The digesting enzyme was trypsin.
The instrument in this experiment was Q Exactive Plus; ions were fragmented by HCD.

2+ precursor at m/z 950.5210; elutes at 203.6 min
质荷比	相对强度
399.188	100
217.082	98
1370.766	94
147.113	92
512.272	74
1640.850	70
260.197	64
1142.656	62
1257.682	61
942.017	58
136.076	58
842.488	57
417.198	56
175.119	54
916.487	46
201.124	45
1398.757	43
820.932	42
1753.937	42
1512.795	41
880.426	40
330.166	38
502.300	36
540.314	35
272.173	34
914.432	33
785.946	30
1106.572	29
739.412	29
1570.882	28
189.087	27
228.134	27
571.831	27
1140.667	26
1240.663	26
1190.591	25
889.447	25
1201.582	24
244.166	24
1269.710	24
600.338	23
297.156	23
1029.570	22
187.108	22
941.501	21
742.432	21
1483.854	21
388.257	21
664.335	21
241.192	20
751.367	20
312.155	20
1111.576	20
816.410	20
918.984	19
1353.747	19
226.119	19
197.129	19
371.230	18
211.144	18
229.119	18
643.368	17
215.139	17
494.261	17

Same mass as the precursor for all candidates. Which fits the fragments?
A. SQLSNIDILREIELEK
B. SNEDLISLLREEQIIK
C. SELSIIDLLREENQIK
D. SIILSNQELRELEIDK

C

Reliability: confident, 99%
Peak annotations: 399.188 b4-H2O+; 217.082 b2+; 1370.766 y11+; 147.113 y1+; 512.272 b5-H2O+; 1640.850 b14+; 260.197 y2+; 1142.656 y9+; 1257.682 y10+; 942.017 precursor-NH3++; 842.488 y14++; 417.198 b4+; 916.487 y7+; 201.124 LS internal; 1398.757 b12+; 820.932 b14++; 1753.937 b15+; 1512.795 b13+; 330.166 b3+; 502.300 y4+; 785.946 y13++; 1570.882 y13+; 189.087 a2+; 571.831 y9++; 1140.667 b10+; 1240.663 y10-NH3+; 1269.710 b11+; 1029.570 y8+; 742.432 y12++; 1483.854 y12+; 388.257 y3+; 312.155 b3-H2O+; 1353.747 y11-NH3+; 371.230 y3-NH3+; 229.119 ID internal; 643.368 b6+